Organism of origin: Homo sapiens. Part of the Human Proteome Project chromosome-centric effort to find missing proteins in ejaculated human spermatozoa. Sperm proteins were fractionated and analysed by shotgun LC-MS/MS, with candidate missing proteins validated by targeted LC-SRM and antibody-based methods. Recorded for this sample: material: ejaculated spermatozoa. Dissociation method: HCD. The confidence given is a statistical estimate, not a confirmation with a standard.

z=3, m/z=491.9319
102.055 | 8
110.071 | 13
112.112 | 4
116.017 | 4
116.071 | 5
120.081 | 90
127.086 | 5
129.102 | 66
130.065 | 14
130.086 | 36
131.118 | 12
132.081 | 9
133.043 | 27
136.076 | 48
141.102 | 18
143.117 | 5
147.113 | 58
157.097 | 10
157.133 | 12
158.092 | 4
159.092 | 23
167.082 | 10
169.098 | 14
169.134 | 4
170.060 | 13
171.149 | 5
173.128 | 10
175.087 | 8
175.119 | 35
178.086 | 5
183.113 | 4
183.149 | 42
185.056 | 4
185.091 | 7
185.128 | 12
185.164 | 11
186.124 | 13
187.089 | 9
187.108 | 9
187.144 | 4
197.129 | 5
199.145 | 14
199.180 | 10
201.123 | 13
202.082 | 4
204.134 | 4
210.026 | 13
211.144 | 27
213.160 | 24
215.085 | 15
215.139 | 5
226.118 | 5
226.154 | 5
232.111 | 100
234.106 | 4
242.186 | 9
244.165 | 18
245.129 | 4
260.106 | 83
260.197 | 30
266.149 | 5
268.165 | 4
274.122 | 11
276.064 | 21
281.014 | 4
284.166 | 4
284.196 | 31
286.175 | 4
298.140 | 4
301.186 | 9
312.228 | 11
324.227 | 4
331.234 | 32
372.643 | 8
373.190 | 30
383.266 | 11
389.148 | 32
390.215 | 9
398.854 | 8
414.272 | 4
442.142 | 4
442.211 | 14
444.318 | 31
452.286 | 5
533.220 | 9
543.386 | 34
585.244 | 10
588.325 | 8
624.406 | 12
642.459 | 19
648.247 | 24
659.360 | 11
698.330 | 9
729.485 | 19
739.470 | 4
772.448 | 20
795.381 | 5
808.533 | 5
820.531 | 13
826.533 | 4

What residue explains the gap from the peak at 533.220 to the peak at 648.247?
Subtraction gives 115.027, which matches the residue mass of aspartate (D) (115.027).

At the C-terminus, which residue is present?
Lysine, K.

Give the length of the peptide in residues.
13 residues.

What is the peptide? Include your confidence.
C(+57.02)VIC(+57.02)DPSVVLALK (prob. 0.99)

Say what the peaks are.
129.102 y1-18; 130.086 y1-17; 133.043 a1; 147.113 y1; 232.111 a2; 242.186 y2-18; 260.106 b2; 260.197 y2; 268.165 internal-SVV-18; 284.196 internal-VLA; 286.175 internal-SVV; 312.228 internal-VVL; 331.234 y3; 373.190 b3; 383.266 internal-VVLA; 389.148 internal-IC(+57.02)D; 444.318 y4; 533.220 b4; 543.386 y5; 642.459 y6; 648.247 b5; 729.485 y7; 808.533 y8-18; 826.533 y8

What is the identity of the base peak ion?
Peak at m/z 232.111, assigned a2: the first 2 residues (CV), charge 1+, minus CO.